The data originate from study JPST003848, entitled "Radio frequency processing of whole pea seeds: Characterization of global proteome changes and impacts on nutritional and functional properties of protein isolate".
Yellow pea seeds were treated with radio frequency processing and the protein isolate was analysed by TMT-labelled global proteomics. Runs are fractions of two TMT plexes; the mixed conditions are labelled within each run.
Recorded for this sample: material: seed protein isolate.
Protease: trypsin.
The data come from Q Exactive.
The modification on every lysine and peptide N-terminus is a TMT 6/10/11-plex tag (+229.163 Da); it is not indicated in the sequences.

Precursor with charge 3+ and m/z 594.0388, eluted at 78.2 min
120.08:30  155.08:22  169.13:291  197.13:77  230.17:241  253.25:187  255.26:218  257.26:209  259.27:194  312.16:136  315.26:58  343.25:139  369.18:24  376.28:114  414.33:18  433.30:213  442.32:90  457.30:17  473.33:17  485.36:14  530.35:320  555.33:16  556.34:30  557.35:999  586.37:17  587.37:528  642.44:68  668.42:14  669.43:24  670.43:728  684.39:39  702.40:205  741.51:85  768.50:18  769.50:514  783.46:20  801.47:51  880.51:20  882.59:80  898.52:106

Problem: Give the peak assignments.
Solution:
376.28: y1 +K
433.30: y2 +G
530.35: y3 +P
587.37: y4 +G
702.40: y5 +N(+0.98)
801.47: y6 +V
898.52: y7 +P
343.25: b1 +L
442.32: b2 +V
557.35: b3 +D
670.43: b4 +L
769.50: b5 +V
882.59: b6 +I
315.26: a1
414.33: a2
642.44: a4
741.51: a5
155.08: internal GP
169.13: internal PV-CO
197.13: internal PV
312.16: internal PVN(+0.98)
369.18: internal PVN(+0.98)G
230.17: tag ion

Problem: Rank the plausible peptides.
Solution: LVDLVIPVN(+0.98)GPGK 0.99

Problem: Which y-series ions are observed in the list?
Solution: y1, y2, y3, y4, y5, y6 and y7.

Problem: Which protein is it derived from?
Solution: Convicilin (CVCB, P13919, Pisum sativum), residues 313 to 325 (shared; other genes: 2).

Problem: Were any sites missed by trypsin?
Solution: Zero missed sites.

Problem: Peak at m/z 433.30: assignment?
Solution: At m/z 433.30: y2, corresponding to the last 2 residues (GK), charge 1+.